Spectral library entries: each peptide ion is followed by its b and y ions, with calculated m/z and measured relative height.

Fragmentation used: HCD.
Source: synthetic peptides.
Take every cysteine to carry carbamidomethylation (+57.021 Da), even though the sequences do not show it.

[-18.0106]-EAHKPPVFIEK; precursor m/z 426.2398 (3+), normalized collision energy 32
147.113 909 y1
183.076 90 b2
224.619 90 b4(2+)
268.658 70 y4(2+)
273.145 380 b5(2+)
276.155 809 y2
320.135 759 b3
321.672 170 b6(2+)
366.718 100 y6(2+)
371.206 430 b7(2+)
389.239 460 y3
415.245 250 y7(2+)
444.740 519 b8(2+)
448.230 639 b4
479.292 130 y8(2+)
501.282 130 b9(2+)
536.308 999 y4
545.283 589 b5
565.803 70 b10(2+)
635.376 200 y5
642.336 100 b6
732.429 220 y6
741.404 180 b7
829.482 190 y7
888.473 330 b8
1001.557 60 b9

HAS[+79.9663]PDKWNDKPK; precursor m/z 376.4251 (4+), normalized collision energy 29
147.113 320 y1
209.103 649 b2
244.166 999 y2
305.840 60 y7(3+)
372.261 140 y3
376.102 70 b3
376.533 230 y9(3+)
458.256 110 y7(2+)
487.287 120 y4
515.769 190 y8(2+)
564.296 50 y9(2+)
588.181 130 b5
601.330 170 y5
787.410 160 y6

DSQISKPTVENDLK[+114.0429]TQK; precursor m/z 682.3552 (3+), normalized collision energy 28
147.113 100 y1
203.066 140 b2
275.171 60 y2
331.125 390 b3
366.224 40 y5(2+)
376.219 270 y3
423.738 40 y6(2+)
429.222 10 b8(2+)
444.209 190 b4
478.756 20 b9(2+)
480.759 60 y7(2+)
531.241 80 b5
543.277 20 b10(2+)
545.280 40 y8(2+)
594.815 20 y9(2+)
618.357 360 y4
645.338 10 y10(2+)
657.812 50 b12(2+)
659.336 30 b6
693.865 529 y11(2+)
731.441 260 y5
756.389 30 b7
757.912 220 y12(2+)
801.428 999 y13(2+)
835.423 20 b14(2+)
846.468 220 y6
857.436 100 b8
857.970 859 y14(2+)
922.000 140 y15(2+)
956.505 100 b9
960.511 360 y7
1085.547 70 b10
1089.553 250 y8
1188.622 40 y9
1199.590 10 b11
1289.670 20 y10
1314.617 50 b12
1386.722 180 y11
1427.701 20 b13

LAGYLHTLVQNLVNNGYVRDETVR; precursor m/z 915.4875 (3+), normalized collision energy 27
175.119 103 y1
185.128 69 b2
242.150 103 b3
375.235 69 y3
405.213 276 b4
504.278 138 y4
518.297 103 b5
655.356 276 b6
661.826 34 y11(2+)
711.360 34 y12(2+)
756.404 172 b7
775.406 34 y6
824.924 103 y14(2+)
854.462 586 b16(2+)
869.488 69 b8
888.953 276 y15(2+)
938.487 448 y16(2+)
968.556 103 b9
995.029 517 y17(2+)
1045.553 827 y18(2+)
1096.615 34 b10
1114.083 999 y19(2+)
1121.092 69 b20(2+)
1170.625 241 y20(2+)
1236.138 172 b22(2+)
1280.667 103 y22(2+)
1285.672 34 b23(2+)

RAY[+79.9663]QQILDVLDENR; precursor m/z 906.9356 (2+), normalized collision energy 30
175.119 330 y1
289.162 529 y2
418.204 809 y3
646.315 170 y5
745.384 999 y6
840.376 180 b6
860.411 180 y7
953.460 370 b7
973.495 150 y8
1068.487 879 b8
1086.579 110 y9
1280.640 130 b10
1395.667 789 b11
1524.709 170 b12

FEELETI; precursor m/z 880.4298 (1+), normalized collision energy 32
132.102 60 y1
233.150 130 y2
277.118 959 b2
406.161 999 b3
519.245 180 b4
648.288 60 b5
749.335 30 b6